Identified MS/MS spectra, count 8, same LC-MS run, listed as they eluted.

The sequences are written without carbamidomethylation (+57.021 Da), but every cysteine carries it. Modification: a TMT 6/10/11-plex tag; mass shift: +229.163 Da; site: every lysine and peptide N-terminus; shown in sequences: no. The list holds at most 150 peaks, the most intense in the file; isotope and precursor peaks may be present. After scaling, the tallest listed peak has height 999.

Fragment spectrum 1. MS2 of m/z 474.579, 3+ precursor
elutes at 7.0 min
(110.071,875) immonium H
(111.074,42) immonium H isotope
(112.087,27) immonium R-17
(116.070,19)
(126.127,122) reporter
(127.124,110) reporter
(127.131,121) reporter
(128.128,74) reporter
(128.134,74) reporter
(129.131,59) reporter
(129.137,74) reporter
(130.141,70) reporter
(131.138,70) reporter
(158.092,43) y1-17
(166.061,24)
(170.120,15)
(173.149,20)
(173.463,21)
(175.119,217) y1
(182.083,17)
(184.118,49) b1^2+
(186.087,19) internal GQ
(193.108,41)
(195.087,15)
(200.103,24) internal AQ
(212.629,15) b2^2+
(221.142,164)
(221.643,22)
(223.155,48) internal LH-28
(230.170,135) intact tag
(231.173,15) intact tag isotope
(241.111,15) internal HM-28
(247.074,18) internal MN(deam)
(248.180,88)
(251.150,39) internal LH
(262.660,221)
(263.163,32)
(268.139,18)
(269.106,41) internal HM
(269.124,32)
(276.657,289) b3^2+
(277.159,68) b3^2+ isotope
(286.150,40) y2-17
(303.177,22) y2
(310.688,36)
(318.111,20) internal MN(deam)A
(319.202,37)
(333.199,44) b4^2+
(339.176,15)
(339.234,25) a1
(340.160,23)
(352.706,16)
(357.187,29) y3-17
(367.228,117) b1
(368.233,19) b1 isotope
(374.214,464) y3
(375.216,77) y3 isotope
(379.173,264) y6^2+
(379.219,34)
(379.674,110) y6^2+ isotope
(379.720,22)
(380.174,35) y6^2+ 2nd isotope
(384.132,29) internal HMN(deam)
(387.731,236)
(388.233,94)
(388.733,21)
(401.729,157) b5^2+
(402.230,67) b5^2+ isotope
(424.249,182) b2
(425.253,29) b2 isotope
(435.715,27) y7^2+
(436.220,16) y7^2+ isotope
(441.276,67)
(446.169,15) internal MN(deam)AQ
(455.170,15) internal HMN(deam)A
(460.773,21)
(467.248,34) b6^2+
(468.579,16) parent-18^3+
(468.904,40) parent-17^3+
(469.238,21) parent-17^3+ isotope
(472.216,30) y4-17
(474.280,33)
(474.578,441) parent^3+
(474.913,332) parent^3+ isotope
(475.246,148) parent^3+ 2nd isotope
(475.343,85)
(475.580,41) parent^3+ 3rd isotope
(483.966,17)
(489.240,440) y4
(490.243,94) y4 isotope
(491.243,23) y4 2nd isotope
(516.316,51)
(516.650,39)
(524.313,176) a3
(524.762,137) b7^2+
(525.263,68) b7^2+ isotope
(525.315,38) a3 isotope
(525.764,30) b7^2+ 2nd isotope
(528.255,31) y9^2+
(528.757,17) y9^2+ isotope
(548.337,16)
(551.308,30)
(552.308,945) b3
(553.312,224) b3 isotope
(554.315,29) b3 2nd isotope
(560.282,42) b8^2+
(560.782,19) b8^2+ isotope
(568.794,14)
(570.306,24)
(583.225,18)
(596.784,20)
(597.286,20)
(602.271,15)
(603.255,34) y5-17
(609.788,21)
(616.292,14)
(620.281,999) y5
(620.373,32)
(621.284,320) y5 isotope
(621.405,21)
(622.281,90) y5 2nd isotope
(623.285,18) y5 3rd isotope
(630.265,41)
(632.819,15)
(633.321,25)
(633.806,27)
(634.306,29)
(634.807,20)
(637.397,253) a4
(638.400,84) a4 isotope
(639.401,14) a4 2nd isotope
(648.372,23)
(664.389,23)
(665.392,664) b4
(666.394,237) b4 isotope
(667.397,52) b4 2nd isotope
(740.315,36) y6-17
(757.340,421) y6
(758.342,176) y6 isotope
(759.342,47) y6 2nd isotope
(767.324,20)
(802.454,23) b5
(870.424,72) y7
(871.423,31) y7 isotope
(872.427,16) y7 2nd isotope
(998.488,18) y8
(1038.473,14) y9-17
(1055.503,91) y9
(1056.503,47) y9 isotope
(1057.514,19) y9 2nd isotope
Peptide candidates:
#1 HGQLHMN(deam)AQR [99%]
Calculated monoisotopic mass: 1420.7197 Da; Observed mass: 1420.715 Da

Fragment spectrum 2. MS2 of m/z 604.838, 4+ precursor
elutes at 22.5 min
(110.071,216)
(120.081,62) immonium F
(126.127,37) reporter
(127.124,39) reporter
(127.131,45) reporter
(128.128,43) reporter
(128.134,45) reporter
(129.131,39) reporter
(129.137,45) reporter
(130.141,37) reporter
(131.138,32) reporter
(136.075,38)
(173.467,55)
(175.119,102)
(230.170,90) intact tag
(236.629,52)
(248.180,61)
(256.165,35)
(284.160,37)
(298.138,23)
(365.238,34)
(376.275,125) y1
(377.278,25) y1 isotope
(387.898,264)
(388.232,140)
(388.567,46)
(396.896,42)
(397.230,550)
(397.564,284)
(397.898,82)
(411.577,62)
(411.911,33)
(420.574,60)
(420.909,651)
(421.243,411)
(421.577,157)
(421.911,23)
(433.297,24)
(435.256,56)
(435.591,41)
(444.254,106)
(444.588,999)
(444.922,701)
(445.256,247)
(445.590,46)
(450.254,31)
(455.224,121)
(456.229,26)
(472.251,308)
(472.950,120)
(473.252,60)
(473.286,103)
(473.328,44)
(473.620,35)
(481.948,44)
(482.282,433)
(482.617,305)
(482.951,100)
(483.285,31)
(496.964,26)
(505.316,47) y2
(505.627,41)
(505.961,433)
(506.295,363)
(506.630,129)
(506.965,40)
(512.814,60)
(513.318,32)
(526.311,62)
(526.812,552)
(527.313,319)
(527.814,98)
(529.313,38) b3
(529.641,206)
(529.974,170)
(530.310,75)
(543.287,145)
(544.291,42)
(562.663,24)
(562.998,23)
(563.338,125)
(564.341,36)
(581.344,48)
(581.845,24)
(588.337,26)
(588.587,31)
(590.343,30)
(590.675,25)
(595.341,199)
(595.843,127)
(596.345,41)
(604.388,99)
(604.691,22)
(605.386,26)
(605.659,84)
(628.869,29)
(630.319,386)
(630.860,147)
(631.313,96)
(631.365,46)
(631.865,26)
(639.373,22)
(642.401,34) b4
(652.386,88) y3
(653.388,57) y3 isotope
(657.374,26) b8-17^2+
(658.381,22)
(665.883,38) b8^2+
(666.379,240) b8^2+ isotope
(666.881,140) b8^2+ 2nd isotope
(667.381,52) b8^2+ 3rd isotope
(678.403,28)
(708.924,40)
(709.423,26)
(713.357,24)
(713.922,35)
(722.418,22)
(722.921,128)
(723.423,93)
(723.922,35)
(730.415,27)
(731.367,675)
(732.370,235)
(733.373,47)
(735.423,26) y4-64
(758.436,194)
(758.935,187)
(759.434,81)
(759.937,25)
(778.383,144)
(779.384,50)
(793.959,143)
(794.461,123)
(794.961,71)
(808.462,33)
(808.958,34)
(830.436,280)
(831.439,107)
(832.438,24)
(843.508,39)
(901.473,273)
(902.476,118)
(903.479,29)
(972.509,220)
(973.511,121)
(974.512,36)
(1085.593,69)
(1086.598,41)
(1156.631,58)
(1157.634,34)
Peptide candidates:
#1 IEGLSEDKQGVM(ox)FEK at M+3 [90%]
Calculated monoisotopic mass: 2412.3179 Da; Observed mass: 2415.323 Da (M+3 peak)

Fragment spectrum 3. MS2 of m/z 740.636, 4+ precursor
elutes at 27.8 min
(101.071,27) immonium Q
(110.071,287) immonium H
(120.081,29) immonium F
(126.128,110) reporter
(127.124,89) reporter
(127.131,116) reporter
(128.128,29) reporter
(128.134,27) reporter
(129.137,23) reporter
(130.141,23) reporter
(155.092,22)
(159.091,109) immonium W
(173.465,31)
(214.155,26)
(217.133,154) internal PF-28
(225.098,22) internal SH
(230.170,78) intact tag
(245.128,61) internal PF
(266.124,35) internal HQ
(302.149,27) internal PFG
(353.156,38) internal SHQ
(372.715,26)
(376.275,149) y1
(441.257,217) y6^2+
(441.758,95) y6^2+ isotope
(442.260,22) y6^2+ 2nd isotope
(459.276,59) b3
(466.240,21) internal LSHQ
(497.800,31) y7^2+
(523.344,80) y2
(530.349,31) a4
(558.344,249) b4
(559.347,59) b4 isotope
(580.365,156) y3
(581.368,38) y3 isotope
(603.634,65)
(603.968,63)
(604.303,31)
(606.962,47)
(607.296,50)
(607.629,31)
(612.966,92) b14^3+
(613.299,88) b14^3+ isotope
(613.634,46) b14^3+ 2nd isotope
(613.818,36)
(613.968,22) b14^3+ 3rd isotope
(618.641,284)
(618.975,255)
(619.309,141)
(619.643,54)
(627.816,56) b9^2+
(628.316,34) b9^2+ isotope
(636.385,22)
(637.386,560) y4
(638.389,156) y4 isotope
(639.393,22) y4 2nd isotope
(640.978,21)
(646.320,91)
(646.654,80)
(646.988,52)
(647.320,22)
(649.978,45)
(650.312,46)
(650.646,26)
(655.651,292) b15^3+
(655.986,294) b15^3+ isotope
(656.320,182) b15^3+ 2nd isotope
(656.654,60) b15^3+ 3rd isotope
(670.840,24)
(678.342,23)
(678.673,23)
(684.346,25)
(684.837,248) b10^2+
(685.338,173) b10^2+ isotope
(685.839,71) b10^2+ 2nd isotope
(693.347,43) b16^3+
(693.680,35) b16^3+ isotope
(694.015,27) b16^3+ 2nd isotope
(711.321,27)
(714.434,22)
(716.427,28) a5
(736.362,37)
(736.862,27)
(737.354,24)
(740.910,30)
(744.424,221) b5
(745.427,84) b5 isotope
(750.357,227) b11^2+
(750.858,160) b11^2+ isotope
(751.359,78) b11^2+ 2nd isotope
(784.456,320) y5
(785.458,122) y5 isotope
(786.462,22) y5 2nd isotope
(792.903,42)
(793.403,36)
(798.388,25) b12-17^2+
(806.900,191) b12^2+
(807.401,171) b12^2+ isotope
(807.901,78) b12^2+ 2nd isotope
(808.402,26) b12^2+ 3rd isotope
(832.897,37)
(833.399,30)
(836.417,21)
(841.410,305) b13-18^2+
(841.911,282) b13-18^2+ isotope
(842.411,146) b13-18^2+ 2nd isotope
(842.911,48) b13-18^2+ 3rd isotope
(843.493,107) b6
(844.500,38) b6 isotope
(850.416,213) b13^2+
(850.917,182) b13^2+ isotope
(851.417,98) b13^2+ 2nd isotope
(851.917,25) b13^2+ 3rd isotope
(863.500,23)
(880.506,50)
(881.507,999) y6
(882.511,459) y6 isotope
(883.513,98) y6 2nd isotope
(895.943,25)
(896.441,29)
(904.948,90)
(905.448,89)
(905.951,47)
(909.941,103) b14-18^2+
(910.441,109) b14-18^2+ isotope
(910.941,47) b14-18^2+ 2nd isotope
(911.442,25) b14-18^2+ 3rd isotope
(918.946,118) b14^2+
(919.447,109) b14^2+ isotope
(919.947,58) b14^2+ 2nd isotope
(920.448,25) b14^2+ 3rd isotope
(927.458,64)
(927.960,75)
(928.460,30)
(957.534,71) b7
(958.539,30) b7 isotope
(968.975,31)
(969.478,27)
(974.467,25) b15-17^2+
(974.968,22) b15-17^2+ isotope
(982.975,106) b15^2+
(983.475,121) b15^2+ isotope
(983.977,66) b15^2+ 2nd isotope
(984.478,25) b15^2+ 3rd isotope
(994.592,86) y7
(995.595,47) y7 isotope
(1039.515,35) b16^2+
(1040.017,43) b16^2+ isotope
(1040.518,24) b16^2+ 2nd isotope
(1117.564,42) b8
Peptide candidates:
#1 AGTVWVNCHNMLSHQLPFGGFK at M+1 [99%]
Calculated monoisotopic mass: 2957.5199 Da; Observed mass: 2958.515 Da (M+1 peak)

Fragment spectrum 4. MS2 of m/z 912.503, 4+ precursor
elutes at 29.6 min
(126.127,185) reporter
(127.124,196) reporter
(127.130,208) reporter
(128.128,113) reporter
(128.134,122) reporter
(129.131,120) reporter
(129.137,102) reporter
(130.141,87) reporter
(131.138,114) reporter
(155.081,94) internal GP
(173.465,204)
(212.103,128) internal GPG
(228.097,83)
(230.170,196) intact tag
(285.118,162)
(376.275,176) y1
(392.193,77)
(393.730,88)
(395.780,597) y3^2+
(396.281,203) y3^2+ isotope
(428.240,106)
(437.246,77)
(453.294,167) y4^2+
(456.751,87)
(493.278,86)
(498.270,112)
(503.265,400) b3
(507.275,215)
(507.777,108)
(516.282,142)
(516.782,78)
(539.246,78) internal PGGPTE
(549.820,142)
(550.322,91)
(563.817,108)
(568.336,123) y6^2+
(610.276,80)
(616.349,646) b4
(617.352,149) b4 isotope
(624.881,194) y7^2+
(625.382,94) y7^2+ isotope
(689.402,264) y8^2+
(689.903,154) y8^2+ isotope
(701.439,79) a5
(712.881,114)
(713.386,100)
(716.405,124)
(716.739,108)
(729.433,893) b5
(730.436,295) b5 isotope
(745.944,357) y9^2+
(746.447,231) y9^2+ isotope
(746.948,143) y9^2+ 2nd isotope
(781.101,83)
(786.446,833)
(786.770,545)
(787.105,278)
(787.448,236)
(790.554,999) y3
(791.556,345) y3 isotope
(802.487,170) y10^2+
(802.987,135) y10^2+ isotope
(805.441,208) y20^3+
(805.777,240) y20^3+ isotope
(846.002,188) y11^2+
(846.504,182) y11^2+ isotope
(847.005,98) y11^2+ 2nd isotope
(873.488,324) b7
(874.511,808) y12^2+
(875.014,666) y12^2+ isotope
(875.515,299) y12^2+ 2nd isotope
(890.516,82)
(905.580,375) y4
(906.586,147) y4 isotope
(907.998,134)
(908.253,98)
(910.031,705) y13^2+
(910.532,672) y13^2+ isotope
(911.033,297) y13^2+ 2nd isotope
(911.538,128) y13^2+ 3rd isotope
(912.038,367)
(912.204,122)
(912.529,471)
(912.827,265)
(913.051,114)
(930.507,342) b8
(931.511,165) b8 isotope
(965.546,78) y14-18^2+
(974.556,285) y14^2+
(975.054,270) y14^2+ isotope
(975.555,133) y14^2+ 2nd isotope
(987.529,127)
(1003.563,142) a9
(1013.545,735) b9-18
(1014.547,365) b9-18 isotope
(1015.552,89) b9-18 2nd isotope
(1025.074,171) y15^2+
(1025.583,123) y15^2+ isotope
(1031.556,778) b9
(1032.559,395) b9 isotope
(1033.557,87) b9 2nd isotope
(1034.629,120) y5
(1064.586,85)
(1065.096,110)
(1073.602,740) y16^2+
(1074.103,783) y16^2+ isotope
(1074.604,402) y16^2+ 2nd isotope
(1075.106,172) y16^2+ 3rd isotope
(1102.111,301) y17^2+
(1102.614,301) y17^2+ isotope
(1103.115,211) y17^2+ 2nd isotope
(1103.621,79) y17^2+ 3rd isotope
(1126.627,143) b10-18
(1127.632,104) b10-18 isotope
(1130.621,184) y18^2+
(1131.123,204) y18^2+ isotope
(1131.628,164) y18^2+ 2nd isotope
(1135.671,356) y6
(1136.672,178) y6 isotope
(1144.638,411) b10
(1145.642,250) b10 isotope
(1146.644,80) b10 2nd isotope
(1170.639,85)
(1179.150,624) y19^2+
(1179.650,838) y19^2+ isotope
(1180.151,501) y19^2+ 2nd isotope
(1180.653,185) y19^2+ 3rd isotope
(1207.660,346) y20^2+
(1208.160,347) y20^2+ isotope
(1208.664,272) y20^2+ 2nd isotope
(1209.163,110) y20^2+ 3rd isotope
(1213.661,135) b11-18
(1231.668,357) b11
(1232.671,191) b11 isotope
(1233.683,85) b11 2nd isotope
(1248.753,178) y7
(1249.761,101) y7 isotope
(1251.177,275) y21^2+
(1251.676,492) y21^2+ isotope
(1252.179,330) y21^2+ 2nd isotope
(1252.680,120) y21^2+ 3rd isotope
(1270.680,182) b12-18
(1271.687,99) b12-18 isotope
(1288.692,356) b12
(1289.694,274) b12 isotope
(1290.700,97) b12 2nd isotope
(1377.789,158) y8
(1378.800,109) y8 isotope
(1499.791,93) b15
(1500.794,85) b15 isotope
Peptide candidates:
#1 TGDLLGSGTISGPGGPTEAGSLLEITEN(deam)GKK at M+2 [90%]
Calculated monoisotopic mass: 3643.9765 Da; Observed mass: 3645.983 Da (M+2 peak)

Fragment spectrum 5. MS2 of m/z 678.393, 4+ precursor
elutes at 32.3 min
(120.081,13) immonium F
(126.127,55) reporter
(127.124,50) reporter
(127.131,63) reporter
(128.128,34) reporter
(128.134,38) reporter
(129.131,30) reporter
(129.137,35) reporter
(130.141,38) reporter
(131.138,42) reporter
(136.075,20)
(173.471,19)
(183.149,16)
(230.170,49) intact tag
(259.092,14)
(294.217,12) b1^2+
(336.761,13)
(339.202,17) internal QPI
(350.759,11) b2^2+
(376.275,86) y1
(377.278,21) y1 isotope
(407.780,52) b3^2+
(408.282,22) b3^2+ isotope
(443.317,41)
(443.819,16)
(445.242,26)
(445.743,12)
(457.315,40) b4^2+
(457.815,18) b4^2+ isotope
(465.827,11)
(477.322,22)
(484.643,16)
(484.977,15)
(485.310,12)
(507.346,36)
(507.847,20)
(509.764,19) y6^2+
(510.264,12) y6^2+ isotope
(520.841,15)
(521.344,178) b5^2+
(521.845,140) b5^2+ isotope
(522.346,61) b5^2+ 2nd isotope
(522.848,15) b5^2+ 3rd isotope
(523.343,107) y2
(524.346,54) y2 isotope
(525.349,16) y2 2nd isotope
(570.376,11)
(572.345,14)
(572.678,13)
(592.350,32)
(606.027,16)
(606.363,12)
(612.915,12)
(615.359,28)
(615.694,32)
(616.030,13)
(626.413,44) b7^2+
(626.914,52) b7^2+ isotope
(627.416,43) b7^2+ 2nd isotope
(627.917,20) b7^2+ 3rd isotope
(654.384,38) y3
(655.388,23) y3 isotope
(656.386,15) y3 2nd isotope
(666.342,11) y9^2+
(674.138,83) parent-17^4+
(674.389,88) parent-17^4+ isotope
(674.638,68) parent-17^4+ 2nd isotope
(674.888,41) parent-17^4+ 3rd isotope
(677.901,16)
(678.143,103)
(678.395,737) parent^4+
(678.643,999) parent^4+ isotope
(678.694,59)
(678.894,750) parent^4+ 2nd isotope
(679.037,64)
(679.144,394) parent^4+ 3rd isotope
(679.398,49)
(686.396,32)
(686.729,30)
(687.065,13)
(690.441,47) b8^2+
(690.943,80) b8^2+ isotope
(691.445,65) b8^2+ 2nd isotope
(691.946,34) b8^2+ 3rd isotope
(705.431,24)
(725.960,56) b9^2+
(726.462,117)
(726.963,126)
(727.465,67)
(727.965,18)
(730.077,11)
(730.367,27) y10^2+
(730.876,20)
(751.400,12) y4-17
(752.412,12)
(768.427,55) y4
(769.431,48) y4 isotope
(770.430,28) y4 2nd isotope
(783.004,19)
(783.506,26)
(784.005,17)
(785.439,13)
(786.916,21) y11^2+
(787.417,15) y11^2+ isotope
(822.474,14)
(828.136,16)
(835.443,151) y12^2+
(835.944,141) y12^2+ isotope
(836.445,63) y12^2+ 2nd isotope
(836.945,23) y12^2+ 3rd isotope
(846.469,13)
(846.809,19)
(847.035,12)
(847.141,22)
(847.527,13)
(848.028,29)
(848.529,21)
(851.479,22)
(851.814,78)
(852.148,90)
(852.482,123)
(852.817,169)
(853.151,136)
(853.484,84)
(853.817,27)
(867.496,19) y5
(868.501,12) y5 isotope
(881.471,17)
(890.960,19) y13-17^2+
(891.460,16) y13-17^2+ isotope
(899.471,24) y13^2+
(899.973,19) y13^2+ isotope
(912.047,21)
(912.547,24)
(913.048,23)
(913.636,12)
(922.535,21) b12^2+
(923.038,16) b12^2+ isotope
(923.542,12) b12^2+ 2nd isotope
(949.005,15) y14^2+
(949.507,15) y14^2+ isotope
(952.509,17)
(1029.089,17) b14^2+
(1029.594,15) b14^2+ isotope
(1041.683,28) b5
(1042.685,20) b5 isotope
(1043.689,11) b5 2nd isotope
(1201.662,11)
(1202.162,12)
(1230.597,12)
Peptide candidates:
#1 KLNVQPIQAIEEVNMFK with a sodium ion in place of a proton (+21.982 Da) (unlocalised) [90%]
Observed mass: 2709.543 Da

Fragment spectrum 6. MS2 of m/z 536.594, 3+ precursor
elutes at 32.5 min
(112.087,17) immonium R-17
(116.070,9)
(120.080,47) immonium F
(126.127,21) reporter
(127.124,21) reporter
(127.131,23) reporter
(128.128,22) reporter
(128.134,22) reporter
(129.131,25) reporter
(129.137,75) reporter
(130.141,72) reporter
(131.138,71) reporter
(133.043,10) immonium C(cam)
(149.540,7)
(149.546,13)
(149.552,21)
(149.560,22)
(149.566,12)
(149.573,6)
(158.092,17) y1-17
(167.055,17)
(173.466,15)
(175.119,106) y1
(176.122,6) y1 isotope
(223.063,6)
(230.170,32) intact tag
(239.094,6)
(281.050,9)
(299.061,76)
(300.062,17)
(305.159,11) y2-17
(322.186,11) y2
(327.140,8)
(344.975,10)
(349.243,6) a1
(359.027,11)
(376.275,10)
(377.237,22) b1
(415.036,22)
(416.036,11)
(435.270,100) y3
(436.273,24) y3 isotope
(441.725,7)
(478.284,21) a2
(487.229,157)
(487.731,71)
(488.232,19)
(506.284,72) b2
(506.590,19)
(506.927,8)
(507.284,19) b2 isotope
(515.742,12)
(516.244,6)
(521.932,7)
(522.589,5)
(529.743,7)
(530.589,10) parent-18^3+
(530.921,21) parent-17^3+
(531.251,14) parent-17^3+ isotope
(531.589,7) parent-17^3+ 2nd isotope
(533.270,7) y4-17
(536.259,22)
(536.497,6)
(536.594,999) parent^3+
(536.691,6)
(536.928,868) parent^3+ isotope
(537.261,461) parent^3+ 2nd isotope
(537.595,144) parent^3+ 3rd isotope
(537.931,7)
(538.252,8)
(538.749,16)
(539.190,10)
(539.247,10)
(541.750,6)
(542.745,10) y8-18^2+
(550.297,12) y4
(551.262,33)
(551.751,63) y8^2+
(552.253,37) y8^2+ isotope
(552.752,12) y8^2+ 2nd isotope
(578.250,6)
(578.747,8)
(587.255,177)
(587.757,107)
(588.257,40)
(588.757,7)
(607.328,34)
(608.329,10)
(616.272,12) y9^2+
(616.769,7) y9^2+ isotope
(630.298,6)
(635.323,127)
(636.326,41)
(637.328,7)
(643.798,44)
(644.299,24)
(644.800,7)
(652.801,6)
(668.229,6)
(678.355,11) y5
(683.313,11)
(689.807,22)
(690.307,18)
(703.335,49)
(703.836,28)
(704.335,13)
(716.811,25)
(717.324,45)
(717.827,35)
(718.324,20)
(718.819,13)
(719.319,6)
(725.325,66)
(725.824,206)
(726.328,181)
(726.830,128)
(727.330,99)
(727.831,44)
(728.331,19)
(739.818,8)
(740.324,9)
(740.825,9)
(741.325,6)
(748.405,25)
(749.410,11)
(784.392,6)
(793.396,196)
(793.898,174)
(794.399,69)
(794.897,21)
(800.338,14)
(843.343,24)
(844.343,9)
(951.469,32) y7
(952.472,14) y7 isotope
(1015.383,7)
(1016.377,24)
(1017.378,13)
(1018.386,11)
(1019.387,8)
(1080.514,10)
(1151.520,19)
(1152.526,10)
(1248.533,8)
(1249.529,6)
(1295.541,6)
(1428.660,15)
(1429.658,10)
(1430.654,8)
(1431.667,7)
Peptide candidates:
#1 FEELCQDLFR, carrying a sodium ion in place of a proton (+21.982 Da) at an undetermined site [90%]
Observed mass: 1606.760 Da

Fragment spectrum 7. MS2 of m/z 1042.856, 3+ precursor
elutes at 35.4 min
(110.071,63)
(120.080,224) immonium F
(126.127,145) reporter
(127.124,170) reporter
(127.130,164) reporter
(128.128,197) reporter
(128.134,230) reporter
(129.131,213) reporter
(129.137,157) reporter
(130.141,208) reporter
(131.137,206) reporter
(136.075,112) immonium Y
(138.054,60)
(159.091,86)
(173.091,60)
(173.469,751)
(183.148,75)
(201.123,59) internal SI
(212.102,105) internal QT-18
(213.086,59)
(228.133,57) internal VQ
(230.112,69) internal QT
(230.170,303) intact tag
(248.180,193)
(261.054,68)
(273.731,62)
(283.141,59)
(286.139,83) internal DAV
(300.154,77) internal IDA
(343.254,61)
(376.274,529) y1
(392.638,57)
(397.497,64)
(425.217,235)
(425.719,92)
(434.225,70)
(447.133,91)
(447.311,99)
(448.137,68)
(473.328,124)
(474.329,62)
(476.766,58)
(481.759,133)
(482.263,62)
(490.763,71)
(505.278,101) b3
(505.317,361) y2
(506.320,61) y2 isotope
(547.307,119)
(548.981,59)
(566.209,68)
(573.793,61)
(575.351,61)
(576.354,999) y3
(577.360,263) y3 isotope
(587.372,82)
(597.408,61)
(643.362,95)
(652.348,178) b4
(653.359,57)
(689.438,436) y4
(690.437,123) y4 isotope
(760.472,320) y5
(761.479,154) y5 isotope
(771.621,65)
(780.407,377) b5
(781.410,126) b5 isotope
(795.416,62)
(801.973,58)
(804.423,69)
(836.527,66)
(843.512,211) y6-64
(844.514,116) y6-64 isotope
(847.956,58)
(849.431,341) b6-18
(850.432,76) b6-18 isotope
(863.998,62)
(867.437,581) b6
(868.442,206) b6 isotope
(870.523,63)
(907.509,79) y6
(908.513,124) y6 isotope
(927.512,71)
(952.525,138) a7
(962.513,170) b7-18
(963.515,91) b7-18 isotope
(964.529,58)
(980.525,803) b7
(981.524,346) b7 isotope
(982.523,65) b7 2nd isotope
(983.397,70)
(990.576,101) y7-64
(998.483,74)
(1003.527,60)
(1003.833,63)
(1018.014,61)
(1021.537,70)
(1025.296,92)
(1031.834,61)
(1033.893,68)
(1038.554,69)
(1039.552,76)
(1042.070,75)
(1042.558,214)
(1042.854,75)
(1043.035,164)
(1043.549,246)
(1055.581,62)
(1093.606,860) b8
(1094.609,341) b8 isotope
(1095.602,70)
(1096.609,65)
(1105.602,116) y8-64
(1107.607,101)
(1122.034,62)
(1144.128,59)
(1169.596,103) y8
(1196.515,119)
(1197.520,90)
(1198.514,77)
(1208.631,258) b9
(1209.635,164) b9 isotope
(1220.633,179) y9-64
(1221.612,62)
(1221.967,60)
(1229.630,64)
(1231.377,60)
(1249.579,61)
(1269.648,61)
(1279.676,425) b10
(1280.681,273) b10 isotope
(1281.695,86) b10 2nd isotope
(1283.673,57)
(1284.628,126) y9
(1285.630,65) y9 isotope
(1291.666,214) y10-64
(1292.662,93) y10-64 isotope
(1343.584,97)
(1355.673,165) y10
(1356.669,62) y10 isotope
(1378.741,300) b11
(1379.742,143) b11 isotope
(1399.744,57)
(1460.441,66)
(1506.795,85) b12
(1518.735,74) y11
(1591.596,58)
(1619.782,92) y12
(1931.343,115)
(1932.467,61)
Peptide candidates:
#1 SSTFQSIIDAVQTYADDFM(ox)AIAEK at M+1 [85%]
Calculated monoisotopic mass: 3124.5680 Da; Observed mass: 3125.546 Da (M+1 peak)

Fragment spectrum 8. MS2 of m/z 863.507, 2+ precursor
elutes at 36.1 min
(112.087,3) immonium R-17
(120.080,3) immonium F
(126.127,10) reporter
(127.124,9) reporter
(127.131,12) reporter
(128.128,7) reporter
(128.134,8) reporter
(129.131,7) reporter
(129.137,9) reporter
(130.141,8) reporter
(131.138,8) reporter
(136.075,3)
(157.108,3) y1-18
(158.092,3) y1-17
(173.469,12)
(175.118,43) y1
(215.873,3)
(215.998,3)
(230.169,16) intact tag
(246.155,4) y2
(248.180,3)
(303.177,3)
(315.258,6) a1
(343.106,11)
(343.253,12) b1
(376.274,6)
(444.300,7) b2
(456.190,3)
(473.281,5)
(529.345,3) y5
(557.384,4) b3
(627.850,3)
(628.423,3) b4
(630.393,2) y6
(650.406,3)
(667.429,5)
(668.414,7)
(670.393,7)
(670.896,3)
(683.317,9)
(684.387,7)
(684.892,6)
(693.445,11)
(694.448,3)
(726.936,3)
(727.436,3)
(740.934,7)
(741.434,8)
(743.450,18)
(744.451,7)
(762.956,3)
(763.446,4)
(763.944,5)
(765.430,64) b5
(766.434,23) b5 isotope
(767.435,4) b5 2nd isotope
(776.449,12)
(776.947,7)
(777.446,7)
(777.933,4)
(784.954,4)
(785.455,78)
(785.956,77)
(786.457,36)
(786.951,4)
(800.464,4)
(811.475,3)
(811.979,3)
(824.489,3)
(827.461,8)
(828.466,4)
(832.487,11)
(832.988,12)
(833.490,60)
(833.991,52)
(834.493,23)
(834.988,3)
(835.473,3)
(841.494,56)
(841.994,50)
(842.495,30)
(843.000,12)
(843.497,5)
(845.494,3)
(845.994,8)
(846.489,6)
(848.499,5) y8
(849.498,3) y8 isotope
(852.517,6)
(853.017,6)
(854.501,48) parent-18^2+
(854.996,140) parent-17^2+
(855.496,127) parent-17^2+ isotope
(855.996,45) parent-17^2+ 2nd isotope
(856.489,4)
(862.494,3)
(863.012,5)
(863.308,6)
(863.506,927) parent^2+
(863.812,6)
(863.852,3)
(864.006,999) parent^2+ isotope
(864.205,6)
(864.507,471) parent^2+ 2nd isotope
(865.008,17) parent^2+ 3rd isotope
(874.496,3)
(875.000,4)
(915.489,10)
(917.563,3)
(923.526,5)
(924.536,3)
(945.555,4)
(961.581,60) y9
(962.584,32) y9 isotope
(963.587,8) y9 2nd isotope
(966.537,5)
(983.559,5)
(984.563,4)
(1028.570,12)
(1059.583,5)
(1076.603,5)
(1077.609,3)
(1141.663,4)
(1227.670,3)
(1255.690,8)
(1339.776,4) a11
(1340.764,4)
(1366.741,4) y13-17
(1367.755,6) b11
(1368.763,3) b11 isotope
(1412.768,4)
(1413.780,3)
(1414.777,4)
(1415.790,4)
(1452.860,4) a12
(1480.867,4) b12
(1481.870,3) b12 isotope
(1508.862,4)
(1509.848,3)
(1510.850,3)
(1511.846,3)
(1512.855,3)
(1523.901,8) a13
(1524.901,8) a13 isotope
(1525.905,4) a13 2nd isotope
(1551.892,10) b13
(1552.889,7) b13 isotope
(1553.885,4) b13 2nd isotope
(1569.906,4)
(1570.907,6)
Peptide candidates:
#1 LTLADLFATGIIAR + a sodium ion in place of a proton (+21.982 Da) (site open) [90%]
Observed mass: 1724.999 Da

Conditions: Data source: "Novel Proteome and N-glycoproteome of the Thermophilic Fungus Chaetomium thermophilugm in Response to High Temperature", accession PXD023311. Taxonomy: Thermochaetoides thermophila. The sample: strain: CGMCC 3.17990; material: mycelium; medium: CCM medium; time: 3 days growth; temperature: 30, 50 and 55 °C mixed in one TMT set; fraction: 17. The proteins underwent trypsin digestion. Note that the data were acquired on Q Exactive Plus with HCD fragmentation.